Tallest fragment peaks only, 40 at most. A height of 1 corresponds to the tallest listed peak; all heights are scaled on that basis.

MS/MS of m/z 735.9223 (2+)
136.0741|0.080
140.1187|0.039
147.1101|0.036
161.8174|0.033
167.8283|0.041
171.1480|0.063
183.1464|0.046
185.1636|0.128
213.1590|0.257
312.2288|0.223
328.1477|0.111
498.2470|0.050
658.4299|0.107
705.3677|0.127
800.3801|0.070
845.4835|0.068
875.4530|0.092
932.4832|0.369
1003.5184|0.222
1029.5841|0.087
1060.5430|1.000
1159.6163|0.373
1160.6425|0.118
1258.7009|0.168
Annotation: 147.1101: y1, 705.3677: y6, 875.4530: y8, 932.4832: y9, 1003.5184: y10, 1060.5430: y11, 1159.6163: y12, 1258.7009: y13, 213.1590: b2, 312.2288: b3, 185.1636: a2
Proposed peptide: VLVVGAGGIGC(cam)EVLK, 0.99
Mods: carbamidomethylation on C11
Theoretical neutral mass: 1469.8276 Da
Error: +1.7 ppm
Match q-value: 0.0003
From protein: SUMO-activating enzyme subunit (Uba2, Q7KJV6)
Position in protein: 22-36
Taxon: Drosophila melanogaster
Observed mass: 1469.830 Da
Residues whose order the peaks leave open: V1-L2, G8-I9, G10-L14

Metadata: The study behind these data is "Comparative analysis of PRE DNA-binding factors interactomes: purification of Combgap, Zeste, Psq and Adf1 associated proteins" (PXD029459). The sample material stems from Drosophila melanogaster. Recorded for this sample: strain: S2 cells; material: nuclear extract; extract: immunoprecipitation eluate. enzyme=trypsin. The mass spectrometer used for acquisition was Orbitrap Fusion Lumos.